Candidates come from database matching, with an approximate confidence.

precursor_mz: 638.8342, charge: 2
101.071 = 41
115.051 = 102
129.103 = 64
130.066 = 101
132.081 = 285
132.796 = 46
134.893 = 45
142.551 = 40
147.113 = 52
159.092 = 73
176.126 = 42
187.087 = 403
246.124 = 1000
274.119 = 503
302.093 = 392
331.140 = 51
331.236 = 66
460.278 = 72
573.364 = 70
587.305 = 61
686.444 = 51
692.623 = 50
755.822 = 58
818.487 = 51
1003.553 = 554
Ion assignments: 246.124 a2; 1003.553 y9; 274.119 b2; 159.092 Imm-W; 460.278 y4; 573.364 y5; 331.236 y3; 129.103 y1-H2O; 147.113 y1; 331.140 b3; 686.444 y6
Candidate: SWGEMLLELAK
Assignment confidence: secure, 99%
Modified residues: none
Elemental formula: C58H93N13O17S
Precursor error: +0.4 ppm
Bond coverage: 7 of 10
Observed mass: 1275.654 Da
Stretches of unproven order: S1-W2, E4-M5, L9-A10

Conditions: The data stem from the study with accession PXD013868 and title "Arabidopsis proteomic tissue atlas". Taxon: Arabidopsis thaliana. Digestion of the proteins employed trypsin. Instrument: Q Exactive HF, HCD.